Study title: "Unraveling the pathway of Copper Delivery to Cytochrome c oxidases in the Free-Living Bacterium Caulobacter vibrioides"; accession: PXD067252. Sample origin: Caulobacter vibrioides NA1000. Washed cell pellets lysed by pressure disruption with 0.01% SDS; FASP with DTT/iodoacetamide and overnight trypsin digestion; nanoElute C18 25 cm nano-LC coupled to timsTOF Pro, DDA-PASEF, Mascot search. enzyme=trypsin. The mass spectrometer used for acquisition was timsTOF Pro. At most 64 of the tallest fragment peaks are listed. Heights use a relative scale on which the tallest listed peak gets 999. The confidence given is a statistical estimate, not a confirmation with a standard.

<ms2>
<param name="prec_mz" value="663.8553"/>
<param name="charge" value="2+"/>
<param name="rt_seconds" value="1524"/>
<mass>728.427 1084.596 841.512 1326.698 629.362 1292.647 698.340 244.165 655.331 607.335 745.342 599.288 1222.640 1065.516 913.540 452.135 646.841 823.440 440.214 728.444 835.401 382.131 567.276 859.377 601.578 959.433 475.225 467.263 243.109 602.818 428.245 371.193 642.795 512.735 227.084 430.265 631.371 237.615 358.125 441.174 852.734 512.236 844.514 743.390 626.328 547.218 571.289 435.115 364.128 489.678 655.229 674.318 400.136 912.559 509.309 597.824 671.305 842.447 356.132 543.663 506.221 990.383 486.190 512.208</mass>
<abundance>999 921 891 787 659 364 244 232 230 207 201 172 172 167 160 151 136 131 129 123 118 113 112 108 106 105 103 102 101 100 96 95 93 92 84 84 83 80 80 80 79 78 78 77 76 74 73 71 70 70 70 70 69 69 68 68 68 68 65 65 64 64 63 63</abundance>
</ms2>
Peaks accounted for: 728.427 y7; 1084.596 y11; 841.512 y8; 1326.698 parent; 629.362 y6; 698.340 b7; 244.165 y2; 655.331 parent-NH3²⁺; 1065.516 b11-H2O; 243.109 b2; 430.265 y4; 912.559 y9; 597.824 y12-H2O²⁺; 486.190 b5
Putative IDs:
1. NQN[Deamidated]GAIVAQSVPK | fairly high
PTMs: deamidation on N3
Theoretical neutral mass: 1325.6939 Da
Precursor error: +1.6 ppm
Protein: TonB-dependent receptor (CCNA_00210, A0A0H3C4Q2)
Location: 45-57